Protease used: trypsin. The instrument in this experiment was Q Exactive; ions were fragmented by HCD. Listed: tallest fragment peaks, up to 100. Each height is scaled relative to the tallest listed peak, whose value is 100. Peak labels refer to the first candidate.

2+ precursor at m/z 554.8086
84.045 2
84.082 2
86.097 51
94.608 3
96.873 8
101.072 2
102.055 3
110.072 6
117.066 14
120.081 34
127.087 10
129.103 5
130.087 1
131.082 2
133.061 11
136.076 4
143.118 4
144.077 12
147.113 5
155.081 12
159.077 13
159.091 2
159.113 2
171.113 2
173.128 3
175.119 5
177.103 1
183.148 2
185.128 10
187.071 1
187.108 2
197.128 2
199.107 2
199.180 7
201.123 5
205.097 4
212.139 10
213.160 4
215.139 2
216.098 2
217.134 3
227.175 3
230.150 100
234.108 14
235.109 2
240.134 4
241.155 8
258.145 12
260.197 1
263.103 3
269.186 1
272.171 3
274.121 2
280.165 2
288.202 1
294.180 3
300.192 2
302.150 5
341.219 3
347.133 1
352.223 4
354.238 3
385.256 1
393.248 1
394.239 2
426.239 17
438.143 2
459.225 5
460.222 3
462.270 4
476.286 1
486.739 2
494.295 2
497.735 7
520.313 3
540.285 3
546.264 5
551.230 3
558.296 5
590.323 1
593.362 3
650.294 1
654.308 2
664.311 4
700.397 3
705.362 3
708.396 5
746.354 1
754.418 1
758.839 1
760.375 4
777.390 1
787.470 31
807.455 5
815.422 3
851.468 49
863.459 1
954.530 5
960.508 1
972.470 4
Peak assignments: 147.113 -> y_1; 294.180 -> y_2; 393.248 -> y_3; 540.285 -> y_4; 754.418 -> y_6; 851.468 -> y_7; 426.239 -> y_7++; 258.145 -> b_2; 129.103 -> y_1-H2O; 130.087 -> y_1-NH3; 476.286 -> y_4-CH4SO; 787.470 -> y_7-CH4SO; 394.239 -> y_7-CH4SO++; 240.134 -> b_2-H2O; 117.066 -> a_1; 230.150 -> a_2; 171.113 -> int(PT-CO); 197.128 -> int(TL-H2O); 199.107 -> int(PT); 215.139 -> int(TL); 459.225 -> int(PTLM(ox)); 558.296 -> int(PTLM(ox)V); 705.362 -> int(PTLM(ox)VF); 84.082 -> imm K-NH3; 86.097 -> imm L/I; 120.081 -> imm F
Possible sequences:
  (cam)-SIPTLM(ox)VFK (moderate)
Observed mass: 1107.603 Da